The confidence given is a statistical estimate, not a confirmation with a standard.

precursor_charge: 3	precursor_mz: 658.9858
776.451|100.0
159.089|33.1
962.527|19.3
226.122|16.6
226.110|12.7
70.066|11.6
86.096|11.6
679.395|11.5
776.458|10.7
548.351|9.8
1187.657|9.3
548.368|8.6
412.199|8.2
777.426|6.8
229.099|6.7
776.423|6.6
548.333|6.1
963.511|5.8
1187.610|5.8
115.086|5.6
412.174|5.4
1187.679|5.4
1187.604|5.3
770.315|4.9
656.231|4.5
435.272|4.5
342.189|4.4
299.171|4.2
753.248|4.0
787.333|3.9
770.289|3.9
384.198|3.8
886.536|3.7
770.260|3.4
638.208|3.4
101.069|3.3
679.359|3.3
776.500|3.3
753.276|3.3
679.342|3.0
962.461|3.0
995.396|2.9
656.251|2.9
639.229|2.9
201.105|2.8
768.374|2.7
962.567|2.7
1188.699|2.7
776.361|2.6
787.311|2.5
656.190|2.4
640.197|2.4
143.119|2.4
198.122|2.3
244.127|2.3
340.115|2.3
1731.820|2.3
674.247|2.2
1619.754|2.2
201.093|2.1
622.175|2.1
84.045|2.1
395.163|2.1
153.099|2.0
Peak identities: P immonium = 70.066; E-H2O immonium = 84.045; L/I immonium = 86.096; Q immonium = 101.069; W immonium = 159.089; internal PQ-CO = 198.122; internal PM-CO = 201.105; internal PQ = 226.122; internal PM = 229.099; b3-H2O = 340.115; internal PMI = 342.189; internal PQW = 412.199; y3 = 435.272; y4 = 548.351; y5 = 679.395; b7-H2O = 770.289; y6 = 776.451; y7 = 962.527; b9-H2O = 995.396; y9 = 1187.657; y14 = 1731.820
Likeliest peptide: ENNDDSLPQWPMIIFR (tentative, 45%); alternatively ENNDNSLPQWPMIIFR picked at isotope +1 (tentative, 45%)
The evidence is split between these peptides.

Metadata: Experimental condition: organism: Lactobacillus reuteri; strain: ATCC 23272; material: cell pellet; time: 60 h growth; medium: MRS broth, anaerobic. Digestion of the proteins employed trypsin. Which instrument? TripleTOF 5600.